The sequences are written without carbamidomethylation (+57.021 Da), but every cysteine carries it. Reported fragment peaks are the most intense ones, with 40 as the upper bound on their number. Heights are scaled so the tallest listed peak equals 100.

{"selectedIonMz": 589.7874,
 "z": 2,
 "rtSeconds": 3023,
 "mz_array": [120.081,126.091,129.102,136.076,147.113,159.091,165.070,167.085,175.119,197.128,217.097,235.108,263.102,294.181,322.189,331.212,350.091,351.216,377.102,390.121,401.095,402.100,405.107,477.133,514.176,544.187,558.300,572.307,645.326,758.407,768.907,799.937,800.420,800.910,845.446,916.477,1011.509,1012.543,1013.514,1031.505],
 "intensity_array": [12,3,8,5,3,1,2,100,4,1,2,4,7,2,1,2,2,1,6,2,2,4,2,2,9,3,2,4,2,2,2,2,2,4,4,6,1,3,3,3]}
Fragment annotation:
immonium F: 120.081
y1-H2O: 129.102
immonium Y: 136.076
y1: 147.113
a2: 235.108
b2: 263.102
y2: 294.181
y4: 558.300
y5: 645.326
y6: 758.407
y7: 845.446
y8: 916.477
y9: 1031.505
Matches:
  FDASLSTYFK 0.99
Calculated mass: 1177.5655 Da
Intensity explained: 26%
Backbone bonds with an ion: 8 of 9
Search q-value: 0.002
Organism: Homo sapiens
Precursor neutral mass: 1177.560 Da

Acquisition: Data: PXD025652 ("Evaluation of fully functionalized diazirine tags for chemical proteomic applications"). The sample derives from Homo sapiens. Digestion was done with trypsin. Spectra from Orbitrap Fusion Lumos, fragmentation method HCD.